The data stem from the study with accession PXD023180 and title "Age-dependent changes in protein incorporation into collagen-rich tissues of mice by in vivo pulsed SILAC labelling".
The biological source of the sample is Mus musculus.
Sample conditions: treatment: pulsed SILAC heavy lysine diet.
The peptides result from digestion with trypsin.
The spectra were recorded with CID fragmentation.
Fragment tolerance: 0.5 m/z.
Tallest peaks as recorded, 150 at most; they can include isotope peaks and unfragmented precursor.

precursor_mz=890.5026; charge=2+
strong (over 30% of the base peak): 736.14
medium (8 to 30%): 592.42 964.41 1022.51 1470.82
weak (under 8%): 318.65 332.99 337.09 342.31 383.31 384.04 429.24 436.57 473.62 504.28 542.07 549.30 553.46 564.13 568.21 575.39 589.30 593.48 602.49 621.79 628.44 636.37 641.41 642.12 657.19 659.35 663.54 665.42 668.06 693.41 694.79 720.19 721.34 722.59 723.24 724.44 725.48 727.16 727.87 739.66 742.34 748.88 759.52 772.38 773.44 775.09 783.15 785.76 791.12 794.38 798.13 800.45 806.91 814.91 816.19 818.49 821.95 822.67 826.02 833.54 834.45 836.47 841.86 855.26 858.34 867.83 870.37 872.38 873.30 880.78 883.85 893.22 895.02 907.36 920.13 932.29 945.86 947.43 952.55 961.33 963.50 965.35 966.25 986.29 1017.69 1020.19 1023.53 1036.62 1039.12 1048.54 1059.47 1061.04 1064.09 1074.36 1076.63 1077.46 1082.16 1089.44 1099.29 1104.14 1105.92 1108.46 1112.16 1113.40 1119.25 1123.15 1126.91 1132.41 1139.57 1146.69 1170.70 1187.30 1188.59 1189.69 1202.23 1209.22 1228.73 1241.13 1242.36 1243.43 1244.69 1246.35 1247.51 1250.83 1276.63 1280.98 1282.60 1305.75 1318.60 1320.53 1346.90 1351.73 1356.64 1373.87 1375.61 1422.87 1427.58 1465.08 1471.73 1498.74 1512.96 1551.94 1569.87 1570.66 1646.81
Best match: LPVPPLQQSLDYYLK[+6.0201] (prob. 99%)
Monoisotopic mass: 1778.9914 Da
Precursor mass error: -0.4 ppm
Share of listed intensity explained: 32%
Bond coverage: 6 of 14
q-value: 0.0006
Source protein: Carnitine O-acetyltransferase (Crat, P47934)
Measured neutral mass: 1778.991 Da
Fragment matches: 736.14 = y12^2+; 1470.82 = y12; 592.42 = y4; 1471.73 = y12 iso1; 1276.63 = y10; 907.36 = y7; 1188.59 = b11; 429.24 = y3; 504.28 = b5; 1569.87 = y13; 1189.69 = b11 iso1; 589.30 = a6; 1351.73 = b12; 1356.64 = y11-NH3; 593.48 = y4 iso1